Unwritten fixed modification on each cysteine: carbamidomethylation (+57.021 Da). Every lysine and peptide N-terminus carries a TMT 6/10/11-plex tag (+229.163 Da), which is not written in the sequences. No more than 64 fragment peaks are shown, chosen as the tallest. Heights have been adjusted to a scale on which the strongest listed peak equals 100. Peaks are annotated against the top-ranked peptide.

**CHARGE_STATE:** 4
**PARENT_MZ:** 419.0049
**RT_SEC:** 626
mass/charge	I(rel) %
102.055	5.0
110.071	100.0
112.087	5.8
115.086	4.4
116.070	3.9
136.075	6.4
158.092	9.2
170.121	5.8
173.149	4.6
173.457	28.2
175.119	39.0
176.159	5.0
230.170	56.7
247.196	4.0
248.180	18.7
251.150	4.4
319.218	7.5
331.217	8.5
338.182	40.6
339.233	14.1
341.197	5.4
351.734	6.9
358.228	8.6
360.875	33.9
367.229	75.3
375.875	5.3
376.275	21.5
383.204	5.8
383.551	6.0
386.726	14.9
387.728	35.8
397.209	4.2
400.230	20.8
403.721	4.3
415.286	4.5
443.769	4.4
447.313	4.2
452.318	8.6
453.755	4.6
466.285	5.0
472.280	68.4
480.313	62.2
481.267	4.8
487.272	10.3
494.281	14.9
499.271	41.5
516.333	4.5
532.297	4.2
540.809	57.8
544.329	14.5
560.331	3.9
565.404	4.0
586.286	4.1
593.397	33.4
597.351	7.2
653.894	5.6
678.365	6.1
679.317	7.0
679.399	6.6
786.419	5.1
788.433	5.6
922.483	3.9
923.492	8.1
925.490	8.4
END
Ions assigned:
y1 +R 175.119
y3 +PQ 400.230
y5++ +KE 443.769
y6++ +G 472.280
y7++ +H 540.809
y7+++ 360.875
y8++ +L 597.351
y9++ +L 653.894
b1 +H 367.229
b2 +L 480.313
b3 +L 593.397
y1-NH3 158.092
y3-NH3 383.204
y7-NH3++ 532.297
a1 339.233
a2 452.318
a3 565.404
int LH 251.150
int GK 415.286
int GKE 544.329
imm E 102.055
imm H 110.071
imm R-NH3 112.087
tag ion 230.170
Proposed sequence: HLLHGKEPQR - very high
Modifications: only the fixed ones
Calculated mass: 1671.9939 Da
Taxon: Homo sapiens
Precursor neutral mass: 1671.990 Da
Order taken from the database: K6-E7, P8-Q9

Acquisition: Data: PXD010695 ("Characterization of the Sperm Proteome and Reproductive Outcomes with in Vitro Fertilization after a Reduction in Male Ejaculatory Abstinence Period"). Species sampled: Homo sapiens. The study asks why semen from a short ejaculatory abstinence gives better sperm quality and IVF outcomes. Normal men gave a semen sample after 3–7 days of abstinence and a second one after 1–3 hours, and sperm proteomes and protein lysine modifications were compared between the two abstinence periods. Sample details: material: sperm from semen; clinical group: normal. Enzyme: trypsin. Peptides were fragmented with HCD and the spectra were recorded on Orbitrap Fusion.